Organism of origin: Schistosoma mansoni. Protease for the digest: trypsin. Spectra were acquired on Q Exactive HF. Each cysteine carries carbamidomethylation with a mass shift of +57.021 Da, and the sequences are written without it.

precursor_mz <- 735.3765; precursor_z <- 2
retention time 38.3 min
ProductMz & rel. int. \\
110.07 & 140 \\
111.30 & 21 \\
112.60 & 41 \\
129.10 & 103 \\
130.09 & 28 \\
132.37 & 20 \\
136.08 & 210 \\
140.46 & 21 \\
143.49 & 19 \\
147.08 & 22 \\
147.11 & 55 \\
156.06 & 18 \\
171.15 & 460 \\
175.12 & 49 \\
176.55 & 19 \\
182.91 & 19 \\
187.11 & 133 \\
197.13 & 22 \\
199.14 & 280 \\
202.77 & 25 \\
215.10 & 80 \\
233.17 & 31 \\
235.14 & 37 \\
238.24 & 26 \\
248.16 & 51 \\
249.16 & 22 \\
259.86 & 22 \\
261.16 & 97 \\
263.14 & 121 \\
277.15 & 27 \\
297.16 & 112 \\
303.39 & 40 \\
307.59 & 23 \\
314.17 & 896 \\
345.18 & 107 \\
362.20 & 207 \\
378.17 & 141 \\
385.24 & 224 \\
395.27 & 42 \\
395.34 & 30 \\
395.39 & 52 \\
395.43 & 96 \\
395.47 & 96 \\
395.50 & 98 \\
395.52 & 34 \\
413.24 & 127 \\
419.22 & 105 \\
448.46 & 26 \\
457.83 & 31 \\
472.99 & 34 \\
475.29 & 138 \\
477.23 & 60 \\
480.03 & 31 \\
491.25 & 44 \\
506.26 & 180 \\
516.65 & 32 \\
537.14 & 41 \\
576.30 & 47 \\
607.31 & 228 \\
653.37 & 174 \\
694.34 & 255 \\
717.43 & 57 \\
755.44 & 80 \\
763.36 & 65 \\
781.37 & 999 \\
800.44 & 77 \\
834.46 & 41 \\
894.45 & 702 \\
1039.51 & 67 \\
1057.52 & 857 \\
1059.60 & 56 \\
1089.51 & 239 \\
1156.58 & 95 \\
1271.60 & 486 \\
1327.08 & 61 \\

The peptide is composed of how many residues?
14 residues long.

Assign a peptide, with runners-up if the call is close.
VVDVYISSTSGNTK (99%)

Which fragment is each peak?
129.10 is y(1)-H2O, 130.09 is y(1)-NH3, 136.08 is immonium Y, 147.11 is y(1), 171.15 is a(2), 187.11 is int(VD-CO), 199.14 is b(2), 215.10 is int(VD), 235.14 is int(VY-CO), 248.16 is y(2), 249.16 is int(YI-CO), 263.14 is int(VY), 277.15 is int(YI), 314.17 is b(3), 345.18 is y(3)-NH3, 362.20 is y(3), 378.17 is int(DVY), 385.24 is a(4), 413.24 is b(4), 419.22 is y(4), 477.23 is int(VDVY), 491.25 is int(DVYI), 506.26 is y(5), 576.30 is b(5), 607.31 is y(6), 694.34 is y(7), 763.36 is y(8)-H2O, 781.37 is y(8), 894.45 is y(9), 1039.51 is y(10)-H2O, 1057.52 is y(10), 1156.58 is y(11), 1271.60 is y(12)

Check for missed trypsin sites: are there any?
Missed sites: 0.

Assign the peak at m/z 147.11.
The ion observed at m/z 147.11 is y(1). It represents the last residue (K), charge 1+.